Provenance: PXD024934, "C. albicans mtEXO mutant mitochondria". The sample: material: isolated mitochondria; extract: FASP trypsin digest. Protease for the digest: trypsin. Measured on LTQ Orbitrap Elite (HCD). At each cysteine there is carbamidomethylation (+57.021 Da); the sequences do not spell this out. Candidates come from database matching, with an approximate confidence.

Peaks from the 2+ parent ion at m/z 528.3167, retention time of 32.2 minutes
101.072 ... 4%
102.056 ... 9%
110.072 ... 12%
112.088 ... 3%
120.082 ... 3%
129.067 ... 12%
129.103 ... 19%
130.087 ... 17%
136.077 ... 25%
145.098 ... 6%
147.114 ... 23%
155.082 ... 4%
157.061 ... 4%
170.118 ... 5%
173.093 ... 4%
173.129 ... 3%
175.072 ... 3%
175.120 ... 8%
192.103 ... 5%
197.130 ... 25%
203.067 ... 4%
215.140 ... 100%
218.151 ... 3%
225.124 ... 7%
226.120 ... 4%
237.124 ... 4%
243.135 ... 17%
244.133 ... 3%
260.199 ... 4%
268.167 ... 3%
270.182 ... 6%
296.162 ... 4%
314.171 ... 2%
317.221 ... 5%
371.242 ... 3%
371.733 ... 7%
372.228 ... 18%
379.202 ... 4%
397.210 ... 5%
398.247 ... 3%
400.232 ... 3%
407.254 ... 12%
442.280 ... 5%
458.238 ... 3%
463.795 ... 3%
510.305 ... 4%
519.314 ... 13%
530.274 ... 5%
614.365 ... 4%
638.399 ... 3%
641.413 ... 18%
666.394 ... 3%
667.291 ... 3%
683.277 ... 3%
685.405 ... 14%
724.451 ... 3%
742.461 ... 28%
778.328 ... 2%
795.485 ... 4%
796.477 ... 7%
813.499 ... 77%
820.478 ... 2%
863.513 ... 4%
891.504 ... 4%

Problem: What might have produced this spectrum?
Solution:
#1 EIATLRPGAK | 0.99

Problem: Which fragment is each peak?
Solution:
int. GA-CO: 101.072
a1: 102.056
imm. R-NH3: 112.088
int. GA: 129.067
y1-H2O: 129.103
y1-NH3: 130.087
int. AT-CO: 145.098
y1: 147.114
int. PG: 155.082
int. AT: 173.093
a2: 215.140
y2: 218.151
b2-H2O: 225.124
int. PGA: 226.120
b2: 243.135
b3-H2O: 296.162
b3: 314.171
int. TLR: 371.242
y7^2+: 371.733
y4: 372.228
b4-H2O: 397.210
y8-H2O^2+: 398.247
y8^2+: 407.254
int. ATLR: 442.280
y9^2+: 463.795
precursor-H2O^2+: 519.314
y6: 641.413
b6-H2O: 666.394
y7-H2O: 724.451
y7: 742.461
y8-H2O: 795.485
y8-NH3: 796.477
y8: 813.499
b8-H2O: 820.478
b9-H2O: 891.504

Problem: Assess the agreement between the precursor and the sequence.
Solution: Using the theoretical m/z of 528.3140, one obtains an error of +5.1 ppm.

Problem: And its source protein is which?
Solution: 2,4-dienoyl-CoA reductase [(3E)-enoyl-CoA-producing] (SPS20, Q59SL5), residues 65 to 74.